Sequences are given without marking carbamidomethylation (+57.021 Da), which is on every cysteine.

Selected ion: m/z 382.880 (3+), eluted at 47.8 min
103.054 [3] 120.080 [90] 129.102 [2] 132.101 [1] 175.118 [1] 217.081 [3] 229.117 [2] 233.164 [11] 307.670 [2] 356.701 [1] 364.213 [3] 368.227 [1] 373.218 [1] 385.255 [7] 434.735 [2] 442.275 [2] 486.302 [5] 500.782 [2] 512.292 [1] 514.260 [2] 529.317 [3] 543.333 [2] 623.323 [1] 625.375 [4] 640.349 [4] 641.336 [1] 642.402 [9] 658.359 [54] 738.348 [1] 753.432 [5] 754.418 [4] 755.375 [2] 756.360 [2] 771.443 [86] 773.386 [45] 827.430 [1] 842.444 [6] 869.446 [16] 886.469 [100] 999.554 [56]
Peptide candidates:
1. FLDERTPRL, probability 0.99
Calculated mass: 1145.6193 Da
From protein: Ganglioside-induced differentiation-associated protein 1 (GDAP1, Q8TB36)
Neutral mass: 1145.618 Da
Order taken from the database: P7-R8
Fragment matches: y1 at 132.10, y3 at 385.26, y4 at 486.30, y5 at 642.40, y6 at 771.44, y7 at 886.47, y8 at 999.55, y3-NH3 at 368.23, y5-NH3 at 625.38, y6-H2O at 753.43, y6-NH3 at 754.42, y7-NH3 at 869.45, y7-H2O 2+ at 434.74, a2 at 233.16, int. LD at 229.12, int. LDER at 514.26, immonium F at 120.08

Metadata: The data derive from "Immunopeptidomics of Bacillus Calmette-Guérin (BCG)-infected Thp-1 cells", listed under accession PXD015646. Recorded for this sample: organism: Homo sapiens infected with Mycobacterium bovis BCG; strain: THP-1; material: macrophage-like cells (PMA-differentiated); treatment: infection with BCG-GFP; extract: HLA class I-bound peptides (W6/32 immunoprecipitation); fraction: pooled odd HPLC fractions. Proteolytic digestion was not part of the sample preparation. Source instrument: Orbitrap Fusion Lumos.